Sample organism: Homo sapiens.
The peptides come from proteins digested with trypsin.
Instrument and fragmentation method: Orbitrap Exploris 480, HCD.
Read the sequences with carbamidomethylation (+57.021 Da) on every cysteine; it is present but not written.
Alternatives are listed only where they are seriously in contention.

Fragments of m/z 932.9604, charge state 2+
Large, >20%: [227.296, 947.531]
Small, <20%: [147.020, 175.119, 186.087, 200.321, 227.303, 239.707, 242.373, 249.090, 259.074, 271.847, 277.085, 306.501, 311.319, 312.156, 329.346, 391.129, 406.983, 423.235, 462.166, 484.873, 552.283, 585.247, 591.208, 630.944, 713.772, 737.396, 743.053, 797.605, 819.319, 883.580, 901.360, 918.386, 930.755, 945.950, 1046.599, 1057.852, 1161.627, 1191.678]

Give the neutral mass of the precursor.
It comes to 1863.906 Da, via (m/z − 1.00728) × 2.

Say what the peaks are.
ion	m/z
y1	175.12
y3	423.24
y6	737.40
y8	947.53
y9	1046.60
y10	1161.63
b2	277.09
b3	391.13
b4	462.17
b5	591.21
b7	819.32
b8	918.39
b2-H2O	259.07
b8-NH3	901.36
a2	249.09
internal NA	186.09
internal DVP	312.16

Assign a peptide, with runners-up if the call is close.
M(ox)ENAELDVPIQSVFTR
How sure: almost certain

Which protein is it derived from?
Thrombospondin-1 (THBS1, P07996), residues 174 to 189.